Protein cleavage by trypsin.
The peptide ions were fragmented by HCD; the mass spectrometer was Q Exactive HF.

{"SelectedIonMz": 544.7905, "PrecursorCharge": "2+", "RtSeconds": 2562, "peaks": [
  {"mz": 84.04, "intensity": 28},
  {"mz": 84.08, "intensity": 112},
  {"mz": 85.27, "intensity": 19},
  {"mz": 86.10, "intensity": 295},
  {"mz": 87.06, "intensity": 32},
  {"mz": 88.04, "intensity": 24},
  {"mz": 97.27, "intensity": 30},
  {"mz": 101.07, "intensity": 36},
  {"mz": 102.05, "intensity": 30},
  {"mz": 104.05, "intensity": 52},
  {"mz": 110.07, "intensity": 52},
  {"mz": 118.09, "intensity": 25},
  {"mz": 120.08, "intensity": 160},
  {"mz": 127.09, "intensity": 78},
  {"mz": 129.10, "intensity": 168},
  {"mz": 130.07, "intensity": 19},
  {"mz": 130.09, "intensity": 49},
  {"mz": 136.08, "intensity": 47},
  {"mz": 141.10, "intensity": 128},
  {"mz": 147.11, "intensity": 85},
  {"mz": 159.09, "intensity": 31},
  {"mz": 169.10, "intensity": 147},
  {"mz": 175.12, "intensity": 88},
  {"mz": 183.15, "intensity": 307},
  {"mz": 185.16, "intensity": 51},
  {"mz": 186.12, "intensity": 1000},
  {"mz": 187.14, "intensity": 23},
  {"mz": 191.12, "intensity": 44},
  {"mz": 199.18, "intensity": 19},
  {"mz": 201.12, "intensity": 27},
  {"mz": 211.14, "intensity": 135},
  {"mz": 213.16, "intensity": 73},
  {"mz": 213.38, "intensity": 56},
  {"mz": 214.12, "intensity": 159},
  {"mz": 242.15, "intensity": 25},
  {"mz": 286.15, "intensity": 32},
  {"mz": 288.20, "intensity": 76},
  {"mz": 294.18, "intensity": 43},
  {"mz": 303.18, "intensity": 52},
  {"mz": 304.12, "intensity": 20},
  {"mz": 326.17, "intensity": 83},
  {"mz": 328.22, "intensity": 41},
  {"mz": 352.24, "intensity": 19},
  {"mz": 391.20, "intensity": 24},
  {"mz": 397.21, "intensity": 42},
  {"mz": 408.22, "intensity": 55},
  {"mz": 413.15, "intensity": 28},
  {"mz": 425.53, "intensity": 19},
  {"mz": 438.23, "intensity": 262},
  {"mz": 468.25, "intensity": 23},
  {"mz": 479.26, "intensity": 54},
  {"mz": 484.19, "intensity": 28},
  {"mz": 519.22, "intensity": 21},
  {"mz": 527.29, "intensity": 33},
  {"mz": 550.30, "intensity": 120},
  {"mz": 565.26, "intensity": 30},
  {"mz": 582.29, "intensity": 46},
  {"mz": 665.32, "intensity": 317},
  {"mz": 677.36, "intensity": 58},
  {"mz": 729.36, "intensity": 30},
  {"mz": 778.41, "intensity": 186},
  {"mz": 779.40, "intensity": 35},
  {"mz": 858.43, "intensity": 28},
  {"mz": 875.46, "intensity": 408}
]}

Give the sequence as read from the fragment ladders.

Converting the precursor at m/z 544.7905 (2+) to neutral mass gives 1087.566 Da.

y series | from C-terminus | start H2O + H+ (19.018):
y1 147.11: +128.09 = K
y2 294.18: +147.07 = F
y3 408.22: +114.04 = N
y4 479.26: +71.04 = A
y5 550.30: +71.04 = A
y6 665.32: +115.02 = D
y7 778.41: +113.09 = L/I
y8 875.46: +97.05 = P
Last y ion to whole peptide (MH+): 213.11 = perhaps G + R, or N + V (order unknown)

That gives [213.11 Da]PLDAANFK; these steps do not settle the rest. L is written for L/I.

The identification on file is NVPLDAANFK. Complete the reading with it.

NV accounts for the 213.11 gap (calc. 213.111).
Peptide mass: 1087.566 Da (calculated).

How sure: very strong, 99%
Ion assignments: 186.12 -> a2 | 875.46 -> y8 | 665.32 -> y6 | 183.15 -> PL-CO internal | 86.10 -> imm(L/I) | 438.23 -> y8^2 | 778.41 -> y7 | 129.10 -> y1-H2O | 120.08 -> imm(F) | 214.12 -> b2 | 211.14 -> PL internal | 550.30 -> y5 | 84.08 -> imm(K-NH3) | 147.11 -> y1 | 326.17 -> PLD internal | 408.22 -> y3 | 479.26 -> y4 | 130.09 -> y1-NH3 | 582.29 -> PLDAAN internal | 294.18 -> y2 | 397.21 -> PLDA internal | 87.06 -> a1 | 858.43 -> y8-NH3 | 391.20 -> y3-NH3 | 88.04 -> imm(D) | 468.25 -> PLDAA internal